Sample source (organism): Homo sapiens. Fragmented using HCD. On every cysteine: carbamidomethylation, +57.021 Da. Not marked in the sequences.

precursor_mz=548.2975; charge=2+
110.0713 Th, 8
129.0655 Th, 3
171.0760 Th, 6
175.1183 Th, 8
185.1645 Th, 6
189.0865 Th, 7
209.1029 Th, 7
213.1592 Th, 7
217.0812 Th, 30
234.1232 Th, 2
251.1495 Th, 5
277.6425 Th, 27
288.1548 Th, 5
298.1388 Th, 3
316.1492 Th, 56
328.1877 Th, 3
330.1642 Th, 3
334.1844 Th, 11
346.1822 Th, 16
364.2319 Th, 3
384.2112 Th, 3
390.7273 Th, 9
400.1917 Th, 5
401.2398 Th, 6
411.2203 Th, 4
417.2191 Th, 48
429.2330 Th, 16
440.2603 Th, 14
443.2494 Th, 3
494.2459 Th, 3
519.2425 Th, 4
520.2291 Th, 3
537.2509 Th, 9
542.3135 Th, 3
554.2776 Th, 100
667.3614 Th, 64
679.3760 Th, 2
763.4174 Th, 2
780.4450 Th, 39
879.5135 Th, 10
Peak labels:
ion	m/z
Imm-H	110.07
int. AG	129.07
y1	175.12
int. VL-CO	185.16
a2	189.09
int. HA	209.10
int. VL	213.16
b2	217.08
int. LH	251.15
y5(2+)	277.64
a3	288.15
b3-H2O	298.14
b3	316.15
int. DVL	328.19
y6(2+)	334.18
y3	346.18
int. LLH	364.23
y7(2+)	390.73
y4-NH3	400.19
a4	401.24
b4-H2O	411.22
y4	417.22
b4	429.23
y8(2+)	440.26
y5-NH3	537.25
b5	542.31
y5	554.28
y6	667.36
b6	679.38
y7-NH3	763.42
y7	780.45
y8	879.51
First choice: TDVLLHAGNR
Match confidence: near certain, 99%
Mods: none | Elemental formula: C46H78N16O15 | Mass error: -2.6 ppm | Cleavages seen: 7 of 9 | Measured neutral mass: 1094.580 Da